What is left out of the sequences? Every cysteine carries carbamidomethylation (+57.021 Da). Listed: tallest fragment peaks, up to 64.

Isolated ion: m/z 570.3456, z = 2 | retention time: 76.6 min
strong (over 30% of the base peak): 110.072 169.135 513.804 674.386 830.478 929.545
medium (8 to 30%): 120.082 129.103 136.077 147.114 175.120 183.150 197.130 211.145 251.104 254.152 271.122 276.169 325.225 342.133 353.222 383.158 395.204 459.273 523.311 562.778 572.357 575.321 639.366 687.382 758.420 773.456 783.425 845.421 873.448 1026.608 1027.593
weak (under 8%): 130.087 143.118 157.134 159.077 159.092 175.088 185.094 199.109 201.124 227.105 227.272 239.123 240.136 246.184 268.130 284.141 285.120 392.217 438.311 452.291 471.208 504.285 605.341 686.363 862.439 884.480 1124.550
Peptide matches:
  IPVGVVAVETR: 99%
PTMs: none; Calculated monoisotopic mass: 1138.6710 Da; Intensity explained: 43%; From protein: Acetyl-CoA carboxylase 1 (ACACA, Q13085); Precursor neutral mass: 1138.677 Da; Cleavage: one end was not made by the enzyme; Residues whose order the peaks leave open: V8-E9
Ion assignments: 830.478 (y8), 929.545 (y9), 674.386 (y6), 513.804 (y10 2+), 575.321 (y5), 1026.608 (y10), 353.222 (int. PVGV), 175.120 (y1), 211.145 (b2), 183.150 (a2), 276.169 (y2), 254.152 (int. PVG), 773.456 (y7), 504.285 (y4), 452.291 (int. PVGVV)

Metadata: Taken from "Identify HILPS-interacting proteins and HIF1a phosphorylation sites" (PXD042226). In terms of species, the sample is from Homo sapiens. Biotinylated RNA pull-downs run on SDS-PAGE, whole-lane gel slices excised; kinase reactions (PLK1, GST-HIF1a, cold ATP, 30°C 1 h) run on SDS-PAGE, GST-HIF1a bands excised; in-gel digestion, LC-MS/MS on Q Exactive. Sample conditions: material: RNA pull-down eluate; treatment: bait: biotinylated sense HILPS RNA. The sample was digested using trypsin. The measurements used Q Exactive as the mass spectrometer and HCD for fragmentation.